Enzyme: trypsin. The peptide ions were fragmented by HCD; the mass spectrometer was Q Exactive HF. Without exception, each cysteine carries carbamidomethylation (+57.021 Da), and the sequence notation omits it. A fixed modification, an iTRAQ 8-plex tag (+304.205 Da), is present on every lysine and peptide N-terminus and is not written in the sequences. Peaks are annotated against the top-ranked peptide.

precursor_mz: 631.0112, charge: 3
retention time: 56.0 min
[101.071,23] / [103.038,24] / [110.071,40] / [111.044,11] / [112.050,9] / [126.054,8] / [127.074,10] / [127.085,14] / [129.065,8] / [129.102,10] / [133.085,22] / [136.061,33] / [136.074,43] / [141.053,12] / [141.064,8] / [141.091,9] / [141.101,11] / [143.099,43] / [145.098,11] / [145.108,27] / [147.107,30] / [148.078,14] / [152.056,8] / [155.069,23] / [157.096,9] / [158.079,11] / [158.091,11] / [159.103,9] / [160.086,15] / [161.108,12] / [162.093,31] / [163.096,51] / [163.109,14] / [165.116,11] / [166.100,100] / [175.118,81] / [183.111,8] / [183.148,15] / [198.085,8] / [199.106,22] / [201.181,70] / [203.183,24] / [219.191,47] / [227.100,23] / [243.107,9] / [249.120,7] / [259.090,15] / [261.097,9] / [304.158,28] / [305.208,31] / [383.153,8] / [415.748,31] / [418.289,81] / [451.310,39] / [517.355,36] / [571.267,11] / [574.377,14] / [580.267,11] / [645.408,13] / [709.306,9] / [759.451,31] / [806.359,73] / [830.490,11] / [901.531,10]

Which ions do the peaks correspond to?
175.118 y1 +R, 304.158 y2 +E, 580.267 y4 +FE, 709.306 y5 +E, 806.359 y6 +P, 418.289 b1 +I, 517.355 b2 +V, 574.377 b3 +G, 645.408 b4 +A, 759.451 b5 +N, 830.490 b6 +A, 901.531 b7 +A, 158.091 y1-NH3, 243.107 int(GAN), 305.208 tag ion

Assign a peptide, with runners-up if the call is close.
IVGANAAALPEFEER
Estimated confidence: firm
Other contenders: n/a

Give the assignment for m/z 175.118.
The annotation at m/z 175.118 is y1, which stands for the last residue (R), charge 1+.

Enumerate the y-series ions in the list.
y1, y2, y4, y5 and y6.

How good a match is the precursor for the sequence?
The mass error is -1.9 ppm, as the calculated m/z is 631.0124.